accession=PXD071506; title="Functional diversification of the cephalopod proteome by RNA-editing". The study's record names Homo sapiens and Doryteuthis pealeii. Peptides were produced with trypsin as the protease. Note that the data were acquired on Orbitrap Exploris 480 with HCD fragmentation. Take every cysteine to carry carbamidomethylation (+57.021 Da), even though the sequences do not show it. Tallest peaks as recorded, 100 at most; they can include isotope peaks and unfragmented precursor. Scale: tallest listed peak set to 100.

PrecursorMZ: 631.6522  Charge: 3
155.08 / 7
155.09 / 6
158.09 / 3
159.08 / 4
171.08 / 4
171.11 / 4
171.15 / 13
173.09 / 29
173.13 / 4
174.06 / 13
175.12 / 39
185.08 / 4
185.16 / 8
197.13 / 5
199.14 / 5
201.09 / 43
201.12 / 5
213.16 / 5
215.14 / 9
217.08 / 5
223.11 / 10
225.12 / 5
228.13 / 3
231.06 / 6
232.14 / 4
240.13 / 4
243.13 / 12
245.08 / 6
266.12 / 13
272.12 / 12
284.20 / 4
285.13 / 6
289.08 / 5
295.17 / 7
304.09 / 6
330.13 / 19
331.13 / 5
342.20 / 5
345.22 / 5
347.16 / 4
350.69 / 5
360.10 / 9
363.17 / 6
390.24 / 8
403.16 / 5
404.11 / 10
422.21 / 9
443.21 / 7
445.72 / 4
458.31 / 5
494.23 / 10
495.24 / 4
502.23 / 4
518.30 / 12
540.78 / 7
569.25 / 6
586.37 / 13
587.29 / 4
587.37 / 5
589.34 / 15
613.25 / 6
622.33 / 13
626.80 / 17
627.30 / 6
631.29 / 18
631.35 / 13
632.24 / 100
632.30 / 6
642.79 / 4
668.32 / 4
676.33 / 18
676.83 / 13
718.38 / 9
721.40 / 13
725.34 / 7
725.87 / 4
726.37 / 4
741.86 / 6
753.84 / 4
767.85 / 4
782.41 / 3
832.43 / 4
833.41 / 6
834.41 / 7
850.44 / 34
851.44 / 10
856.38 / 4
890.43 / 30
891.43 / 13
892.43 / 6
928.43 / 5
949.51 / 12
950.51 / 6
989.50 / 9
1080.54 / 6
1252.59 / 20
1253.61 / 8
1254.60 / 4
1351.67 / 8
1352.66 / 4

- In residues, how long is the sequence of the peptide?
  17 residues in total.

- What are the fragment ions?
  158.09 is y(1)-NH3; 171.15 is internal VV-CO; 173.09 is a(2); 175.12 is y(1); 185.16 is internal LV-CO; 199.14 is internal VV; 201.09 is b(2); 213.16 is internal LV; 215.14 is internal EL-CO; 225.12 is internal EL-H2O; 243.13 is internal EL; 272.12 is internal VGD; 304.09 is internal GDM; 330.13 is b(3); 331.13 is b(3) M+1; 342.20 is internal ELV; 347.16 is y(3); 403.16 is internal VGDM; 443.21 is b(4); 494.23 is y(4); 540.78 is y(9)++; 622.33 is y(5); 626.80 is y(11)++; 627.30 is y(11)++ M+1; 676.33 is y(12)++; 676.83 is y(12)++ M+1; 721.40 is y(6); 725.87 is y(13)++; 726.37 is y(13)++ M+1; 782.41 is y(14)++; 832.43 is y(7)-H2O; 833.41 is y(7)-NH3; 834.41 is y(7)-NH3 M+1; 850.44 is y(7); 851.44 is y(7) M+1; 949.51 is y(8); 950.51 is y(8) M+1; 1080.54 is y(9); 1252.59 is y(11); 1253.61 is y(11) M+1; 1351.67 is y(12); 1352.66 is y(12) M+1

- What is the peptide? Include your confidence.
  AEELVVGDMVEVKFGDR
How sure: 0.99
Competing matches: none close
Probable co-eluting peptide: HQGVM[Oxidation]VGMGQKDSYVGDEAQSKR, charge 4, m/z 631.55; its peaks: 266.12 is b(2); 390.24 is y(3); 422.21 is b(4); 518.30 is y(4); 569.25 is b(5); 589.34 is y(5); 668.32 is b(6); 718.38 is y(6); 725.34 is b(7); 856.38 is b(8); 890.43 is y(8); 989.50 is y(9)